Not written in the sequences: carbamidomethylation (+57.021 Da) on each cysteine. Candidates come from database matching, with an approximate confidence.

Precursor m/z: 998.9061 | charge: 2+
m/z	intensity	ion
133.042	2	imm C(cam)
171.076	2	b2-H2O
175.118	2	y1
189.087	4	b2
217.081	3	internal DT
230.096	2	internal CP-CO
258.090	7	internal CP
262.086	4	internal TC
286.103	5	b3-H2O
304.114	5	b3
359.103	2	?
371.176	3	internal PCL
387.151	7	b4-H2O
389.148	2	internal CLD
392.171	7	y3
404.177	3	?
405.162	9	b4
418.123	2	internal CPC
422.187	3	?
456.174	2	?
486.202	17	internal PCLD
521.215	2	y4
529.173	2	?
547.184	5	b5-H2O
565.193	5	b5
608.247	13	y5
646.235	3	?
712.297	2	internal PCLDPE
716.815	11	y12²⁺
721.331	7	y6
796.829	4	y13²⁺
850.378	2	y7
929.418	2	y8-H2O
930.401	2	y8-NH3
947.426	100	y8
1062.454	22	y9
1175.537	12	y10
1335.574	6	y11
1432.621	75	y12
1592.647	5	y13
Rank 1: TSDTCPCLDPEISEGCR
How sure: 99%
Modifications: only the fixed ones; Elemental formula: C77H125N23O33S3; Error: +0.2 ppm; Matched intensity: 96%; Precursor neutral mass: 1995.798 Da

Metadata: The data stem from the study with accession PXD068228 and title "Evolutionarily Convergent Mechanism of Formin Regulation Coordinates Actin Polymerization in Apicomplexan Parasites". Sample source (organism): Toxoplasma gondii ME49. Conditions of this sample: strain: ME49; extract: in-gel tryptic digest. Protease for the digest: trypsin. Instrument | Orbitrap Eclipse.